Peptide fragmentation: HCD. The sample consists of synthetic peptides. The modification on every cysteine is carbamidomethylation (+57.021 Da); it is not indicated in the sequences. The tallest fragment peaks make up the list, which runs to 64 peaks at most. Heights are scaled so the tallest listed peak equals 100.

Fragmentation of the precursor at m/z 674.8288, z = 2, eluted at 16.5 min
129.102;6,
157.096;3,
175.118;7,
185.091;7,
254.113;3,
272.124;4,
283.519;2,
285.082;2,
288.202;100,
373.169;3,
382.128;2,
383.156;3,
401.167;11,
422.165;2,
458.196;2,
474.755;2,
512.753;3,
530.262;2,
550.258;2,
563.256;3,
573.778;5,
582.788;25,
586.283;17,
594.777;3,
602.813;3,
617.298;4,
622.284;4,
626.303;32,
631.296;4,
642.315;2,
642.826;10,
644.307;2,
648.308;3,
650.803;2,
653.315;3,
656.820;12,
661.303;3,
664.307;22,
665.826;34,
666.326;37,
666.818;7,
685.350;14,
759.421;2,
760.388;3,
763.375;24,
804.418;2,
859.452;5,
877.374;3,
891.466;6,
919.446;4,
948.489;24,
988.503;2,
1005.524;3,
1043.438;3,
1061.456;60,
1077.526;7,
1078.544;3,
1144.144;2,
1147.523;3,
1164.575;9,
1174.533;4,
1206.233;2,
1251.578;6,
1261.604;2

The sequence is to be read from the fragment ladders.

Precursor m/z = 674.8288, charge = 2+, neutral mass = 1347.643 Da.

From a start of water plus a proton (19.018), the y ions read from the C-terminal end:
y1 175.118: +156.100 = R
y2 288.202: +113.084 = L/I
y4 563.256: +275.054 = a mass that would fit C(+57.02) + D
y5 664.307: +101.051 = T
y6 763.375: +99.068 = V
y7 891.466: +128.091 = K
y8 948.489: +57.023 = G
y9 1077.526: +129.037 = E
y10 1164.575: +87.049 = S
Gap from the last y ion to MH+: 184.08 = a mass that would fit P + S

Series: b; read from: N-terminus; start: a proton (1.007):
b2 185.091: +184.084 = a mass that would fit P + S
b3 272.124: +87.033 = S
b4 401.167: +129.043 = E
b6 586.283: +185.116 = a mass that would fit G + K
b7 685.350: +99.067 = V
b ion 1061.456: +376.106 = a gap that this step does not resolve
b ion 1174.533: +113.077 = L/I
Taking water and the last b ion from MH+ leaves 156.11 = R

Together the steps give <184.084>SEGKVT<275.054>LR, with each open stretch written as its mass. Leu and Ile weigh the same, so both are written L.

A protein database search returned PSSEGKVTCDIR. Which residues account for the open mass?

Gap 184.084 -> PS (184.085)
Gap 275.054 -> C[Carbamidomethyl]D (275.058)
The whole peptide comes to 1347.645 Da, against 1347.643 measured.

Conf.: 0.99
Peak identities: y2 (288.202), b10 (1061.456), parent-18(2+) iso1 (666.326), parent-18(2+) (665.826), y11(2+) (626.303), y10(2+) (582.788), y6 (763.375), y8 (948.489), y5 (664.307), b6 (586.283), b7 (685.350), b4 (401.167), y10 (1164.575), y9 (1077.526), y1 (175.118), b2 (185.091), y7 (891.466), y10-18(2+) (573.778), b11 (1174.533), y11-18(2+) (617.298), b3 (272.124), a2 (157.096), y4 (563.256), b10-18 (1043.438), b3-18 (254.113), a4 (373.169), b4-18 (383.156), y10-17 (1147.523), y9-18(2+) (530.262), y8(2+) (474.755)